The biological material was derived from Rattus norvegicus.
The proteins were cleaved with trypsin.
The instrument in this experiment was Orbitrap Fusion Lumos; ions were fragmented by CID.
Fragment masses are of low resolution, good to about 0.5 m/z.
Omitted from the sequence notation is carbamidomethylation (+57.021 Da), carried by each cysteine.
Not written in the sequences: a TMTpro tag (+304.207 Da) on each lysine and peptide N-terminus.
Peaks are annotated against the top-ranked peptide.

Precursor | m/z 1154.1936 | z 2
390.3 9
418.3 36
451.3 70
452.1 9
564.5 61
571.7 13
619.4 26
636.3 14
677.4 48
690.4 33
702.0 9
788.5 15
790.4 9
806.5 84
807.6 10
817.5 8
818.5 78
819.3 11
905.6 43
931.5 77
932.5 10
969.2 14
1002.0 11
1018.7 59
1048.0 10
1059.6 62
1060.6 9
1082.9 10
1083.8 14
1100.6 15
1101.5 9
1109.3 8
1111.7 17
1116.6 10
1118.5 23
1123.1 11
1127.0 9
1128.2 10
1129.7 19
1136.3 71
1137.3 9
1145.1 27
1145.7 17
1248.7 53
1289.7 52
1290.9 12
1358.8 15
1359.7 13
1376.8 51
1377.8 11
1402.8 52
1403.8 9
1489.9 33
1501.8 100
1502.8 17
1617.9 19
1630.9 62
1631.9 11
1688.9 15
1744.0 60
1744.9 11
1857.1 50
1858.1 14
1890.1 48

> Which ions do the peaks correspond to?
y(1) = 451.3, y(2) = 564.5, y(3) = 677.4, y(4) = 806.5, y(5) = 905.6, y(6) = 1018.7, y(8) = 1248.7, y(9) = 1376.8, y(10) = 1489.9, y(11) = 1617.9, y(12) = 1688.9, y(14) = 1890.1, b(1) = 418.3, b(3) = 619.4, b(4) = 690.4, b(5) = 818.5, b(6) = 931.5, b(7) = 1059.6, b(9) = 1289.7, b(10) = 1402.8, b(11) = 1501.8, b(12) = 1630.9, b(13) = 1744.0, b(14) = 1857.1, y(4)-H2O = 788.5, y(7)-H2O = 1129.7, y(9)-H2O = 1358.8, a(1) = 390.3, a(5) = 790.4, p-H2O^2+ = 1145.1, y(4) isotope = 807.6, b(5) isotope = 819.3, b(6) isotope = 932.5, b(7) isotope = 1060.6, b(9) isotope = 1290.9, y(9)-H2O isotope = 1359.7, y(9) isotope = 1377.8, b(10) isotope = 1403.8, b(11) isotope = 1502.8, b(12) isotope = 1631.9, b(13) isotope = 1744.9, b(14) isotope = 1858.1

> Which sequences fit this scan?
1. ISNAQLQTELVEILK, secure

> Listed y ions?
y1, y2, y3, y4, y5, y6, y8, y9, y10, y11, y12 and y14.

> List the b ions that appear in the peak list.
b1, b3, b4, b5, b6, b7, b9, b10, b11, b12, b13 and b14.